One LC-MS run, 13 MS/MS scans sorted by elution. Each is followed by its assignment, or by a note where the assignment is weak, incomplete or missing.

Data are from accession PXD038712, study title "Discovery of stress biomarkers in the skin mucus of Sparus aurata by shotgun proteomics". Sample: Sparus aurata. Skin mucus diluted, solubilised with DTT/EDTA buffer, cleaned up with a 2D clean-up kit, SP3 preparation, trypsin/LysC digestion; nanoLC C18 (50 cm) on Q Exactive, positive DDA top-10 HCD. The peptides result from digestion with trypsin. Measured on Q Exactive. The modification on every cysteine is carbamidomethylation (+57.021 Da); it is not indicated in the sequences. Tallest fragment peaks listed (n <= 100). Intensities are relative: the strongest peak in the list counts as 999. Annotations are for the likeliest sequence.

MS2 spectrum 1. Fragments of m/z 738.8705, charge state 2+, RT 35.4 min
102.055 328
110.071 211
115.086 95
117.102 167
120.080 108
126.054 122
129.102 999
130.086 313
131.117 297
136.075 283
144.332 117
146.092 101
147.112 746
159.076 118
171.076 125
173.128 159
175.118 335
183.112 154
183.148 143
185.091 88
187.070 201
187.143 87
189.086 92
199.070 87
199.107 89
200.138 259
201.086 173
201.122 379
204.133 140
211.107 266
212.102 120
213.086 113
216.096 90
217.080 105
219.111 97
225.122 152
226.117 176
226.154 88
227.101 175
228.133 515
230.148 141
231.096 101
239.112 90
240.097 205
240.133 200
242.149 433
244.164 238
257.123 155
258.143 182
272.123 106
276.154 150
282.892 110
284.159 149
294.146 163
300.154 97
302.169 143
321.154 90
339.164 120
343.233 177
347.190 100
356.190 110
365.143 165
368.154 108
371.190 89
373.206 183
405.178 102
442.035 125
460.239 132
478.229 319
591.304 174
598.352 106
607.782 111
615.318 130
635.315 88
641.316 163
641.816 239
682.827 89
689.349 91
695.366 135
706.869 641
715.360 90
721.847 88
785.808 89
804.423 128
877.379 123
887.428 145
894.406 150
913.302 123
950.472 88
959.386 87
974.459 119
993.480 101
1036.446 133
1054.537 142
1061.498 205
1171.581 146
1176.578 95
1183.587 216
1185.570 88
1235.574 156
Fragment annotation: 102.055 [immonium E], 129.102 [y1-H2O], 130.086 [y1-NH3], 147.112 [y1], 200.138 [a2], 211.107 [b2-NH3], 228.133 [b2], 258.143 [y2-H2O], 276.154 [y2], 339.164 [b3-NH3], 347.190 [y3], 356.190 [b3], 478.229 [y4], 635.315 [y5], 877.379 [y7-NH3], 894.406 [y7], 993.480 [y8]
Match: VQQQVQMR[+0.9840]MAEK (prob. 90%)
Chemical formula: C60H105N19O20S2; Backbone bonds with an ion: 9 of 11; Protein: Plakophilin 3a (PKP3, A0A671U3G5); Neutral mass: 1475.726 Da; Stretches of unproven order: V1-Q2, Q6-M7

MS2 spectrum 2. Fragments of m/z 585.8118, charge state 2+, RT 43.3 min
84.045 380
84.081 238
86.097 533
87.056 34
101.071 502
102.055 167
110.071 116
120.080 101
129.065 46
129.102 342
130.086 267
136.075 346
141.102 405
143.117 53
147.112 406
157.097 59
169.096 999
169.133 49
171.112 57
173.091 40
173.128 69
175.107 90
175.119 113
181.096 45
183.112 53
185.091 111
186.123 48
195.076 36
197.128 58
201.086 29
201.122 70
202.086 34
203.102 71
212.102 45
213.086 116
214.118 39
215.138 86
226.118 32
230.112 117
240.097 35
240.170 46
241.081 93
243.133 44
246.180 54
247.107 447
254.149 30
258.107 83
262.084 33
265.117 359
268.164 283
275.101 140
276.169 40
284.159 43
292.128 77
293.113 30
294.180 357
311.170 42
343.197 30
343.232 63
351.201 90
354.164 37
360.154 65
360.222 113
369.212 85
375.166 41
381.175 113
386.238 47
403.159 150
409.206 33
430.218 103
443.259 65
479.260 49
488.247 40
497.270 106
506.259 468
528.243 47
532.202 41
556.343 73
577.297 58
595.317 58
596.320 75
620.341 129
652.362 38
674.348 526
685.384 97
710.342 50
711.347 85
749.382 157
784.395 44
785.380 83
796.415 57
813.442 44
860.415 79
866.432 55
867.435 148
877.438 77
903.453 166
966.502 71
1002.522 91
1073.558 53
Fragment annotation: 84.045 [immonium Q-NH3], 84.081 [immonium K-NH3], 101.071 [immonium Q], 120.080 [immonium F], 129.102 [y1-H2O], 130.086 [y1-NH3], 141.102 [a2], 147.112 [y1], 169.096 [b2], 240.170 [a3], 268.164 [b3], 276.169 [y2-H2O], 294.180 [y2], 351.201 [b4-H2O], 360.154 [int PDF], 369.212 [b4], 381.175 [int PAPD], 409.206 [y3], 479.260 [b5-H2O], 488.247 [y4-H2O], 497.270 [b5], 506.259 [y4], 528.243 [int PAPDF], 577.297 [y5], 674.348 [y6], 784.395 [y7-H2O], 785.380 [y7-NH3], 860.415 [b9-NH3], 877.438 [b9], 903.453 [y8], 1002.522 [y9], 1073.558 [y10]
Match: PAVTQPAPDFK (prob. 99%)
Chemical formula: C54H83N13O16; Backbone bonds with an ion: 10 of 10; Protein: Thioredoxin-dependent peroxide reductase, mitochondrial (PRDX3, A0A671XM95); Neutral mass: 1169.609 Da; Specificity: one end was not made by the enzyme; Stretches of unproven order: none

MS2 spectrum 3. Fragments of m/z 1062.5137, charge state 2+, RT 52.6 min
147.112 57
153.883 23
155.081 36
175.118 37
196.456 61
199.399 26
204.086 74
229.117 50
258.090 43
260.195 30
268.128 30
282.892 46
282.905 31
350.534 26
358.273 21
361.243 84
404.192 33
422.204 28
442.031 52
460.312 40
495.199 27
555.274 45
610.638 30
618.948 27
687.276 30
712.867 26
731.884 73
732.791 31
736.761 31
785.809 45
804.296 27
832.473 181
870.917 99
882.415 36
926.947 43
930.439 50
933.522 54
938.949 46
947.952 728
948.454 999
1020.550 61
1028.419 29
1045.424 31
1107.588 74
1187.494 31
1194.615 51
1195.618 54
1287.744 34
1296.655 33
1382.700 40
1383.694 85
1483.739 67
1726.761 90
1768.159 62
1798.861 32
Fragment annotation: 147.112 [y1], 229.117 [b2], 260.195 [y2], 361.243 [y3], 460.312 [y4], 832.473 [y8], 870.917 [y17^2+], 933.522 [y9], 938.949 [y19-H2O^2+], 947.952 [y19^2+], 948.454 [y19^2+ 13C], 1020.550 [y10], 1107.588 [y11], 1194.615 [y12], 1195.618 [y12 13C], 1382.700 [y14], 1383.694 [y14 13C], 1483.739 [y15]
Match: VEPGPCTSTSSSTPSTSVTLK as its M+1 isotope (prob. 99%)
Chemical formula: C87H147N23O36S; Backbone bonds with an ion: 13 of 20; Protein: Death domain-associated protein 6 (daxx, A0A671TGF5); Neutral mass: 2123.013 Da (M+1 peak); Stretches of unproven order: V1-E2, P3-G4, P5-C6, S8-T9, P14-S17

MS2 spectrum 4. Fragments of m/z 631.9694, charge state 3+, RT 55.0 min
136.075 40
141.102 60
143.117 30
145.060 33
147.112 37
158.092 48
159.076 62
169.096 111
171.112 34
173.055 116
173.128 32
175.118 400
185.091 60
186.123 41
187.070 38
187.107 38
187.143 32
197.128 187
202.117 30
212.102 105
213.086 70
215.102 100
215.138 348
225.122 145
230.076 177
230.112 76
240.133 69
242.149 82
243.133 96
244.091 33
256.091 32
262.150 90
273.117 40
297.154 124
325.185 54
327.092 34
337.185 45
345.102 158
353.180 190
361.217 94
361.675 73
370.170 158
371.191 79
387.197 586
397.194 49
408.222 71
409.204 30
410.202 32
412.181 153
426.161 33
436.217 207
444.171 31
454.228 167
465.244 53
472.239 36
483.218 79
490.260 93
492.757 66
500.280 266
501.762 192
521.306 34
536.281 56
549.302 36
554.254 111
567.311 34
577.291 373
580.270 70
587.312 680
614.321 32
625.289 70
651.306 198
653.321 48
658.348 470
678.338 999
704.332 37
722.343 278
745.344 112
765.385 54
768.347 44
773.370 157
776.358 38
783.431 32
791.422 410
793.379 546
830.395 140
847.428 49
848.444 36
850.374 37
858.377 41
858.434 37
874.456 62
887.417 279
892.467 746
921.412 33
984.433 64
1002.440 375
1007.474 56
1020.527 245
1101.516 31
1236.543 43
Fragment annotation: 141.102 [a2], 143.117 [int AV-CO], 145.060 [int DG-CO], 158.092 [y1-NH3], 159.076 [int AS], 169.096 [b2], 171.112 [int AV], 173.055 [int DG], 175.118 [y1], 185.091 [int PD-CO], 187.070 [int DA], 187.107 [int VD-CO], 213.086 [int PD], 215.102 [int VD], 230.076 [int DGG], 240.133 [b3], 242.149 [int AAV], 244.091 [int QD], 273.117 [y2-NH3], 297.154 [int PAQ], 337.185 [b4], 345.102 [int DGGD], 370.170 [y3-NH3], 387.197 [y3], 408.222 [b5], 412.181 [int PAQD], 465.244 [int PAPAQ], 483.218 [int PAQDA], 500.280 [y4], 536.281 [b6], 554.254 [int PAQDAA], 580.270 [int PAPAQD], 587.312 [y5], 651.306 [b7], 658.348 [y6], 704.332 [b8-H2O], 722.343 [b8], 765.385 [a9], 773.370 [y7], 776.358 [b9-NH3], 793.379 [b9], 830.395 [y8], 887.417 [y9], 984.433 [y10-H2O], 1002.440 [y10], 1007.474 [b11], 1101.516 [y11], 1236.543 [b14]
Match: APAPAQDAAVDGGDASLPDR (prob. 99%)
Chemical formula: C78H124N24O31; Backbone bonds with an ion: 17 of 19; Protein: Hemopexin (hpxb, A0A671UCQ0); Neutral mass: 1892.886 Da; Specificity: one end was not made by the enzyme; Stretches of unproven order: A1-P2, P18-D19

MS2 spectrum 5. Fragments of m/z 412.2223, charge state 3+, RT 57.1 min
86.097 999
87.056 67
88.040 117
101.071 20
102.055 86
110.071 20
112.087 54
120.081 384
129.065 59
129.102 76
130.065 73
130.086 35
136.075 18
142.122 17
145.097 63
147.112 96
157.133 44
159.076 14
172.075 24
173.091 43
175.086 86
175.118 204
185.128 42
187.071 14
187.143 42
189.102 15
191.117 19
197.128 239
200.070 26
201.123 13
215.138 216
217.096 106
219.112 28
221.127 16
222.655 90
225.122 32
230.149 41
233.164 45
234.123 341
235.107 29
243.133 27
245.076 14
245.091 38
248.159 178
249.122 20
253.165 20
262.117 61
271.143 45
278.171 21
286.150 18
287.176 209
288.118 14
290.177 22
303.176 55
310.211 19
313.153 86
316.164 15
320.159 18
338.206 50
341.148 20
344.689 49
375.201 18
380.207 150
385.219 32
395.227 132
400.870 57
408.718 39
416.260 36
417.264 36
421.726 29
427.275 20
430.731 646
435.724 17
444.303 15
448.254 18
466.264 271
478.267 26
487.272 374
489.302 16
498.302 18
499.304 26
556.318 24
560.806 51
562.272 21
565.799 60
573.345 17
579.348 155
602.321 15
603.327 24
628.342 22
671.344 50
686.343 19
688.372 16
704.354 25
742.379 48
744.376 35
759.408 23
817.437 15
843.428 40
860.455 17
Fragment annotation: 86.097 [immonium L/I], 87.056 [a1], 88.040 [immonium D], 112.087 [immonium R-NH3], 120.081 [immonium F], 187.143 [int LT-CO], 197.128 [int LT-H2O], 215.138 [int LT], 230.149 [int TK], 234.123 [a2], 245.091 [b2-NH3], 262.117 [b2], 316.164 [y5^2+], 375.201 [b3], 380.207 [y6^2+], 421.726 [y7-H2O^2+], 430.731 [y7^2+], 478.267 [y8-H2O^2+], 487.272 [y8^2+], 560.806 [y9^2+], 742.379 [y6-NH3], 759.408 [y6], 843.428 [y7-NH3], 860.455 [y7]
Match: NFLTKDIMRP (prob. 85%)
Chemical formula: C55H91N15O15S; Backbone bonds with an ion: 5 of 9; Protein: Sulfotransferase (LOC115596269, A0A671YQA9); Neutral mass: 1233.645 Da; Specificity: one end was not made by the enzyme; Stretches of unproven order: D6-P10

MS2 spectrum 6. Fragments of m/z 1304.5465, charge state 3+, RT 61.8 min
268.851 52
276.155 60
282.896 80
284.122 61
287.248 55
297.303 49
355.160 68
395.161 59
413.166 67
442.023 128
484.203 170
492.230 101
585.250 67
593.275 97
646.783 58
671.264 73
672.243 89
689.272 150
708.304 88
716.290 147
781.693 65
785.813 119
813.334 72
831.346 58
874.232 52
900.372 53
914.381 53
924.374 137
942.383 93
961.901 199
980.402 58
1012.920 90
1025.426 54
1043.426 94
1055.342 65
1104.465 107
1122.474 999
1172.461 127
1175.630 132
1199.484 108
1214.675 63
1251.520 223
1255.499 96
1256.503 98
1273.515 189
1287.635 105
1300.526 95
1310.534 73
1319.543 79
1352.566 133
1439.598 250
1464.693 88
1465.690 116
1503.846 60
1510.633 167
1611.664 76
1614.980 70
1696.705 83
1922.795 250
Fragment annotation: 276.155 [y2], 284.122 [int PEG], 355.160 [int EPQ], 413.166 [int PEGE], 484.203 [int EEPQ], 492.230 [y4], 585.250 [int PQEET], 593.275 [y5], 671.264 [b7-H2O], 672.243 [b7-NH3], 689.272 [b7], 708.304 [y6], 716.290 [int PMEQET], 914.381 [b9], 924.374 [y8], 961.901 [y18^2+], 1025.426 [y9], 1043.426 [b10], 1104.465 [y10-H2O], 1122.474 [y10], 1172.461 [b11], 1251.520 [y11], 1255.499 [b12-H2O], 1256.503 [b12-H2O 13C], 1273.515 [b12], 1310.534 [y24-H2O^2+], 1319.543 [y24^2+], 1352.566 [y12], 1439.598 [y13], 1510.633 [y14], 1611.664 [y29^2+], 1696.705 [y16], 1922.795 [y18]
Match: ASANSEEPQEETPMEQETPEGEASTEPTSEDTSEEK as its M+1 isotope (prob. 90%)
Chemical formula: C155H240N40O76S; Backbone bonds with an ion: 18 of 35; Protein: RNA helicase aquarius (AQR, A0A671V0T6); Neutral mass: 3910.618 Da (M+1 peak); Stretches of unproven order: A1-E7, P8-Q9, P13-T18, P19-E20, G21-E22, S29-E30, S33-E34, E35-K36

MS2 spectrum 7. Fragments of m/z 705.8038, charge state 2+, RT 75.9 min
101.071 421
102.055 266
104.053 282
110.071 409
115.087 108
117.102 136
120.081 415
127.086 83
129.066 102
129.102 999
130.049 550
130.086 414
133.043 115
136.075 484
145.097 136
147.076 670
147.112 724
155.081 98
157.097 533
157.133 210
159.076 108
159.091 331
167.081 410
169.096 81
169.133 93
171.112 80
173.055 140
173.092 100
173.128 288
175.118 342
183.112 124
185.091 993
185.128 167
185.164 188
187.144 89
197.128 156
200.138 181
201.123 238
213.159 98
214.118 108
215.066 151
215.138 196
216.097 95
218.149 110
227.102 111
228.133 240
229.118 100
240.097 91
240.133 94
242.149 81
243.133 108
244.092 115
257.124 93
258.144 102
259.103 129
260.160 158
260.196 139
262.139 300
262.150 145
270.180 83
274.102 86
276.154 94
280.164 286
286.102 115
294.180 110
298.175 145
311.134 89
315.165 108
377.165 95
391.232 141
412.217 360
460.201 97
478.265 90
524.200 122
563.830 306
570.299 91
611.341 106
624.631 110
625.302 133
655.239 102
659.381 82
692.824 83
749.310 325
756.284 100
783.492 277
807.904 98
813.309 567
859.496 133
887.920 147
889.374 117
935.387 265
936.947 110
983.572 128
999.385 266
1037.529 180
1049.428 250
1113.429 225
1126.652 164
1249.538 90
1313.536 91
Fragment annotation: 104.053 [immonium M], 129.102 [y1-H2O], 130.086 [y1-NH3], 147.112 [y1], 157.097 [a2], 159.091 [immonium W], 167.081 [b2-H2O], 185.091 [b2], 262.139 [y2], 270.180 [a3], 280.164 [b3-H2O], 298.175 [b3], 315.165 [int SIN], 377.165 [y3], 412.217 [b4], 460.201 [y4-CH4SO], 524.200 [y4], 655.239 [y5], 749.310 [y7-CH4SO], 756.284 [y6], 813.309 [y7], 935.387 [y8-CH4SO], 999.385 [y8], 1049.428 [y9-CH4SO], 1113.429 [y9], 1249.538 [y11-CH4SO], 1313.536 [y11]
Match: PSINWGTMM[+15.9949]DDK (prob. 95%)
Chemical formula: C59H91N15O21S2; Backbone bonds with an ion: 11 of 11; Protein: Periplakin (PPL, A0A671V0I1); Neutral mass: 1409.593 Da; Stretches of unproven order: none

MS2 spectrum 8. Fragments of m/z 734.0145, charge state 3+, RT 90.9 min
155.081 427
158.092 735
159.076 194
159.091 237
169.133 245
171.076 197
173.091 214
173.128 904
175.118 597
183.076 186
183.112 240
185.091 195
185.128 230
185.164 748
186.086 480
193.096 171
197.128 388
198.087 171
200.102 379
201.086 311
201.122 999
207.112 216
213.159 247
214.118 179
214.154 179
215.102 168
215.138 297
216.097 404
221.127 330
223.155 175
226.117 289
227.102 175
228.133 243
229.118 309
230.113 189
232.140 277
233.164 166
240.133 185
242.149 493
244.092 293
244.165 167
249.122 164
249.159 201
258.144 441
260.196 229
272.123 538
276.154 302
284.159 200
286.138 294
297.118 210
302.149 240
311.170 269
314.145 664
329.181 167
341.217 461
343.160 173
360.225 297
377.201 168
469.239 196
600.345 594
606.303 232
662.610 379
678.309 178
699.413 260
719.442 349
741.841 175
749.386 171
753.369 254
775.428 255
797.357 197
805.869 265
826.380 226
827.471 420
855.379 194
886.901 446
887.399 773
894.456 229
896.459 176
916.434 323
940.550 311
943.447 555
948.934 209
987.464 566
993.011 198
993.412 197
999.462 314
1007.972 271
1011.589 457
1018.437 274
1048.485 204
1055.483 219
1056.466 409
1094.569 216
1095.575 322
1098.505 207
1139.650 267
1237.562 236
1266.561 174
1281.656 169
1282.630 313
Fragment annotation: 158.092 [a2], 186.086 [b2], 258.144 [y2-H2O], 276.154 [y2], 297.118 [b3-NH3], 314.145 [b3], 377.201 [y3], 886.901 [y14^2+], 887.399 [y14^2+ 13C], 943.447 [y15^2+]
Match: NAQLYQQAVRDYENETEK as its M+1 isotope (prob. 30%); else NAQLYQQAVRDYEN[+0.9840]ETEK (prob. 30%); else NAQLYQQ[+0.9840]AVRDYENETEK (prob. 5%)
Neutral mass: 2199.022 Da (M+1 peak)

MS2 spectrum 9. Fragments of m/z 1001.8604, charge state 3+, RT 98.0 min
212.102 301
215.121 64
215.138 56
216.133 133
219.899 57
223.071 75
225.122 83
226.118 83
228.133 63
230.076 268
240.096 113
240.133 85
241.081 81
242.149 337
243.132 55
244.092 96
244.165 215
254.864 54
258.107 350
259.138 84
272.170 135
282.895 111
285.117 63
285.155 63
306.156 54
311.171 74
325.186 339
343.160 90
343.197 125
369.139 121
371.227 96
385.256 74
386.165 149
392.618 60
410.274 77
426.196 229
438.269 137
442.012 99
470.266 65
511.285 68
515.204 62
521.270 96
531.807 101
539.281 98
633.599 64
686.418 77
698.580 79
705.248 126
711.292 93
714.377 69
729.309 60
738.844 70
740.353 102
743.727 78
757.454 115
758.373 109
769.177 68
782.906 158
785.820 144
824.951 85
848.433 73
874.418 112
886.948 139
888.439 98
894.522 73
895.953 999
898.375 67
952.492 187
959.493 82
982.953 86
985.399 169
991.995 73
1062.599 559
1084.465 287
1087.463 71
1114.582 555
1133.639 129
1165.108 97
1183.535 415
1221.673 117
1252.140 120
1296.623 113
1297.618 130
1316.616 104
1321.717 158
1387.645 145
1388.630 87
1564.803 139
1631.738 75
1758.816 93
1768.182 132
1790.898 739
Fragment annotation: 212.102 [int PN], 215.138 [int LT], 225.122 [b2-NH3], 228.133 [int NL], 240.133 [int APA], 242.149 [b2], 244.092 [int EGG], 272.170 [y2], 285.155 [b5-NH3^2+], 306.156 [int PAH], 325.186 [b3-H2O], 343.197 [b3], 385.256 [y3], 438.269 [int PNLL], 531.807 [y10^2+], 686.418 [y6], 757.454 [y7], 782.906 [y16^2+], 886.948 [y18-H2O^2+], 894.522 [y8], 895.953 [y18^2+], 952.492 [y19^2+], 1062.599 [y10], 1114.582 [y22^2+], 1133.639 [y11], 1165.108 [y23^2+], 1252.140 [y25^2+], 1321.717 [y13], 1564.803 [y16], 1790.898 [y18]
Match: LQTRSSTPNLLPEGGETSAPAHASLTLPR as its M+2 isotope (prob. 98%)
Chemical formula: C128H213N39O44; Backbone bonds with an ion: 16 of 28; Protein: RAS protein activator like 3 (rasal3, A0A671TG21); Neutral mass: 3002.559 Da (M+2 peak); Stretches of unproven order: L1-Q2, P8-L10, P12-E13, G14-E16, T17-S18, P20-A21, S24-T26, P28-R29

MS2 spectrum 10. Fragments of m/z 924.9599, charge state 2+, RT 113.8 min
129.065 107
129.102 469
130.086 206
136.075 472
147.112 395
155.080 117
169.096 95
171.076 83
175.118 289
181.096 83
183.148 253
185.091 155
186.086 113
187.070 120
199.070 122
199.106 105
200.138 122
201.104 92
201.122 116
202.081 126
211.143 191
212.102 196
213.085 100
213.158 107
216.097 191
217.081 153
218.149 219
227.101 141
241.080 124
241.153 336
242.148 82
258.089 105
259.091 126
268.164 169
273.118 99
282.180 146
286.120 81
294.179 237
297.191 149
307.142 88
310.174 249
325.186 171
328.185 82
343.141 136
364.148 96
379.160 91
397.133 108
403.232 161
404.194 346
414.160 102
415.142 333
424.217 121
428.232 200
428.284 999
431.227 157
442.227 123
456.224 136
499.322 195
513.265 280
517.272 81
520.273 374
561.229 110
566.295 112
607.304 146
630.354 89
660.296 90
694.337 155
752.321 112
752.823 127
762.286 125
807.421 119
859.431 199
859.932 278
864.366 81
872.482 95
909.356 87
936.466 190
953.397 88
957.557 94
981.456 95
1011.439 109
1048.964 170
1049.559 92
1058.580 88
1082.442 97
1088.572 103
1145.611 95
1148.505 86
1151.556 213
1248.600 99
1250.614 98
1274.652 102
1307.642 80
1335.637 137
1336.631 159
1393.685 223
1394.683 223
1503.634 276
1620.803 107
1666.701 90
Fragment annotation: 129.102 [y1-H2O], 130.086 [y1-NH3], 147.112 [y1], 201.104 [a2], 286.120 [b3], 294.179 [y2], 343.141 [b4], 428.232 [a5], 456.224 [b5], 520.273 [y4], 607.304 [y5], 694.337 [y6], 807.421 [y7], 859.431 [y16^2+], 859.932 [y16^2+ 13C], 936.466 [y8], 1393.685 [y12], 1394.683 [y12 13C], 1620.803 [y15]
Match: MPGGISEQLELSSPEFK (prob. 99%)
Chemical formula: C81H129N19O28S; Backbone bonds with an ion: 12 of 16; Protein: AHNAK nucleoprotein (AHNAK, A0A671VWS5); Neutral mass: 1847.905 Da; Specificity: one end was not made by the enzyme; Stretches of unproven order: S6-L9, P14-E15

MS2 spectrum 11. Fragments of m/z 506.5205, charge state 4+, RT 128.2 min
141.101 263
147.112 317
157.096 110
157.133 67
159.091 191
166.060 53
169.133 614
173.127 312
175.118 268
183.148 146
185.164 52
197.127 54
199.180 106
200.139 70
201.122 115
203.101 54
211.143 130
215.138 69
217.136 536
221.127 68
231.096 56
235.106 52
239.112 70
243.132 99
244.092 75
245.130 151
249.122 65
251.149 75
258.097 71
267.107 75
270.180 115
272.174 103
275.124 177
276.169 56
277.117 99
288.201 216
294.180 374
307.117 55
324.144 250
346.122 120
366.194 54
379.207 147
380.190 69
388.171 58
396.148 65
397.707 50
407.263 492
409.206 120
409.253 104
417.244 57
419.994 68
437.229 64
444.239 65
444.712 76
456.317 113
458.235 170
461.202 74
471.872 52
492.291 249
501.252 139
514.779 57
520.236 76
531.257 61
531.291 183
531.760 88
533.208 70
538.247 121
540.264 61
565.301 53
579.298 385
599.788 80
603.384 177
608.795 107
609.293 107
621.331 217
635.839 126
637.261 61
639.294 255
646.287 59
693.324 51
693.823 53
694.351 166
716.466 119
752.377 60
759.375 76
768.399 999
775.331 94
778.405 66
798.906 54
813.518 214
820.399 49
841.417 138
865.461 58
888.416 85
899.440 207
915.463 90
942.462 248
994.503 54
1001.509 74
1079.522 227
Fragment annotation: 147.112 [y1], 157.096 [b2], 270.180 [b3], 276.169 [y2-H2O], 294.180 [y2], 409.206 [y3], 458.235 [b8^2+], 514.779 [b9^2+], 520.236 [y4-H2O], 538.247 [y4], 579.298 [b10^2+], 635.839 [b11^2+], 639.294 [y5], 752.377 [y6], 778.405 [b7], 820.399 [y13^2+], 865.461 [y7], 915.463 [b8], 994.503 [y8]
Match: GVILHEEHIELLTEDFK as its M+1 isotope (prob. 99%)
Chemical formula: C92H144N22O29; Backbone bonds with an ion: 13 of 16; Protein: Biliverdin reductase A (blvra, A0A671UCA6); Neutral mass: 2022.053 Da (M+1 peak); Stretches of unproven order: G1-V2, H5-E7

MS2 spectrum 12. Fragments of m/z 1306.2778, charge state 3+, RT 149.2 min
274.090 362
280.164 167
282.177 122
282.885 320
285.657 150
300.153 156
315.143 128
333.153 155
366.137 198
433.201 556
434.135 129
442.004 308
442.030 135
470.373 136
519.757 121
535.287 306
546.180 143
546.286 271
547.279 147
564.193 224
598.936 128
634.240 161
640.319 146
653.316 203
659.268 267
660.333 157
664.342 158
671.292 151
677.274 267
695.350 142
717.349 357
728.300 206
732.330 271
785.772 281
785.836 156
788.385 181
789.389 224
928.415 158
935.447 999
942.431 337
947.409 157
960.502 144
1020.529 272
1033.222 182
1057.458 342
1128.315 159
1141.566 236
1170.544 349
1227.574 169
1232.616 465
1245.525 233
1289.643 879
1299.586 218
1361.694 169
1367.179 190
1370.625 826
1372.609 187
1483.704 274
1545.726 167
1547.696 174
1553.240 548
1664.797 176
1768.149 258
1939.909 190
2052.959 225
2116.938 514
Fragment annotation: 433.201 [y4], 546.180 [b5-H2O], 546.286 [y5], 564.193 [b5], 659.268 [b6-H2O], 660.333 [y6], 677.274 [b6], 717.349 [y7], 788.385 [y8], 789.389 [y8 13C], 935.447 [y9], 1232.616 [y12], 1289.643 [y13]
Match: EDSTMILQTGQEIMELDTSGFATQGPTVFAGNIGDNK as its M+1 isotope (prob. 55%); else EDSTMILQ[+0.9840]TGQEIMELDTSGFATQGPTVFAGNIGDNK (prob. 10%); else EDSTMILQTGQEIMELDTSGFATQ[+0.9840]GPTVFAGNIGDNK (prob. 10%); else EDSTMILQTGQ[+0.9840]EIMELDTSGFATQGPTVFAGNIGDNK (prob. 10%)
A deamidated peptide is hard to tell from a heavier isotope of the unmodified one.
Protein: Cleavage and polyadenylation specificity factor subunit 1 (CPSF1, A0A671UN50); Neutral mass: 3915.812 Da (M+1 peak)

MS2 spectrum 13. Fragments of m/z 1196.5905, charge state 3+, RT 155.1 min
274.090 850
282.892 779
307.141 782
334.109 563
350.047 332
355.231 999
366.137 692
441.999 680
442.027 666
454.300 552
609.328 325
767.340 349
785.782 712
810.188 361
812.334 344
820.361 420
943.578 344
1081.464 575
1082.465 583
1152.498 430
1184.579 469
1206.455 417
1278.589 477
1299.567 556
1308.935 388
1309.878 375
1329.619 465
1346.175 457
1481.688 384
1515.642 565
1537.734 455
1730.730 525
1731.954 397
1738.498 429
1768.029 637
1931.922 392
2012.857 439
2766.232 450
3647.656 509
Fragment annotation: 307.141 [y2], 355.231 [b3], 454.300 [b4], 820.361 [y7], 1081.464 [y9], 1082.465 [y9 13C], 1152.498 [y10], 1299.567 [y11], 1515.642 [y13], 1730.730 [y15]
Match: LQLVFGDITNEITDVVVNTTDFANFQNDGVCK as its M+1 isotope (prob. 85%)
Chemical formula: C157H244N40O54S; Backbone bonds with an ion: 9 of 31; Protein: Poly [ADP-ribose] polymerase (LOC115590463, A0A671W2U7); Neutral mass: 3586.750 Da (M+1 peak); Stretches of unproven order: L1-L3, F5-V17, N18-T19, T20-D21, N24-F25, Q26-V30, C31-K32